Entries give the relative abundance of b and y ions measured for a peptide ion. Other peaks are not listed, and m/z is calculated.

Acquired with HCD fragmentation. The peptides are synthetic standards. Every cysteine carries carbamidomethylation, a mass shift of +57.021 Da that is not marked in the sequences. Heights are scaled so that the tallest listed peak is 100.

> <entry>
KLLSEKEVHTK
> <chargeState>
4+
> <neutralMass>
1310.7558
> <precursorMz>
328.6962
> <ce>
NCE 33
Product m/z	intensity (%)	assignment
147.113	61	y1
193.113	21	y3 2+
242.186	21	b2
242.648	11	y4 2+
248.160	100	y2
355.270	11	b3
371.216	32	y6 2+
385.219	79	y3
442.302	4	b4
479.254	46	y8 2+
484.288	36	y4
535.796	18	y9 2+
613.330	79	y5
741.425	46	y6
870.468	7	y7
957.500	14	y8
END

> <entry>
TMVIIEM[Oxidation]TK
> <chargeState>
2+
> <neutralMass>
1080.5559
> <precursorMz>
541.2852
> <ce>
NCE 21
Product m/z	intensity (%)	assignment
147.113	2	y1
233.095	75	b2
248.160	2	y2
332.164	48	b3
375.707	2	y6 2+
395.196	5	y3
425.241	17	y7 2+
445.248	17	b4
490.761	4	y8 2+
524.238	20	y4
558.332	5	b5
637.323	50	y5
687.375	2	b6
750.407	81	y6
849.475	100	y7
END

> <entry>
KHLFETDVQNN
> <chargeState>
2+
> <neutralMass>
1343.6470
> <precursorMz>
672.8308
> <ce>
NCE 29
Product m/z	intensity (%)	assignment
133.061	43	y1
247.104	100	y2
266.161	26	b2
375.162	29	y3
378.706	1	b6 2+
379.245	41	b3
436.219	33	b7 2+
474.231	6	y4
485.753	28	b8 2+
526.314	25	b4
549.783	38	b9 2+
606.804	27	b10 2+
655.356	30	b5
690.305	4	y6
756.404	18	b6
819.348	2	y7
871.431	64	b7
966.416	3	y8
970.499	95	b8
1079.500	2	y9
1098.558	78	b9
1212.601	9	b10
END

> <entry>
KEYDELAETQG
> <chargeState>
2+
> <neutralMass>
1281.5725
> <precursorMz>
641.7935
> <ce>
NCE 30
Product m/z	intensity (%)	assignment
204.098	53	y2
258.145	6	b2
305.146	42	y3
389.685	7	b6 2+
421.208	13	b3
425.203	14	b7 2+
434.188	5	y4
489.724	8	b8 2+
505.225	5	y5
536.235	20	b4
540.248	18	b9 2+
618.309	2	y6
665.278	33	b5
778.362	87	b6
849.399	93	b7
862.379	1	y8
978.441	100	b8
1079.489	30	b9
END

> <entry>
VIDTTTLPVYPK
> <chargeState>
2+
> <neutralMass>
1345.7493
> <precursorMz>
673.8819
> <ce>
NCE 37
Product m/z	intensity (%)	assignment
147.113	16	y1
213.160	42	b2
244.166	95	y2
328.187	19	b3
407.229	64	y3
429.234	5	b4
506.297	3	y4
603.350	100	y5
631.330	1	b6
716.434	13	y6
817.482	15	y7
918.529	10	y8
1019.577	9	y9
1134.604	22	y10
1247.688	2	y11
END

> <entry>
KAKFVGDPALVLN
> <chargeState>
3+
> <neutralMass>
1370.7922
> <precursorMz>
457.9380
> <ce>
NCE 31
Product m/z	intensity (%)	assignment
133.061	30	y1
200.139	8	b2
246.145	100	y2
345.213	7	y3
422.240	2	b8 2+
457.758	11	b9 2+
458.297	13	y4
514.300	10	b10 2+
563.835	3	b11 2+
574.371	2	b5
631.393	1	b6
746.420	3	b7
914.509	6	b9
1027.594	9	b10
1126.662	3	b11
END

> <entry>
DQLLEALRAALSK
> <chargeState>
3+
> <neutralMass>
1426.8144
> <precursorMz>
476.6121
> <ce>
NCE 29
Product m/z	intensity (%)	assignment
147.113	3	y1
234.145	6	y2
244.093	39	b2
323.206	1	y6 2+
347.229	1	y3
357.177	7	b3
379.748	3	y7 2+
415.266	12	y8 2+
479.788	33	y9 2+
536.330	71	y10 2+
592.872	100	y11 2+
829.525	2	y8
958.568	3	y9
END

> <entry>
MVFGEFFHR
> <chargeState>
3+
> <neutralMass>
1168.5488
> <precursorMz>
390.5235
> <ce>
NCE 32
Product m/z	intensity (%)	assignment
156.593	2	y2 2+
175.119	56	y1
230.127	1	y3 2+
231.116	13	b2
303.661	10	y4 2+
312.178	35	y2
396.693	12	y6 2+
459.246	46	y3
470.227	9	y7 2+
606.315	68	y4
735.357	26	y5
792.379	100	y6
939.447	14	y7
END

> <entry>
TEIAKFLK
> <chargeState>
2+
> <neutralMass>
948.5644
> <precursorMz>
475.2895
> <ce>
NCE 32
Product m/z	intensity (%)	assignment
147.113	24	y1
231.098	100	b2
260.197	12	y2
344.182	9	b3
360.244	19	y6 2+
407.265	22	y3
424.766	9	y7 2+
535.360	18	y4
606.397	63	y5
690.382	7	b6
719.481	93	y6
803.466	8	b7
848.524	16	y7
END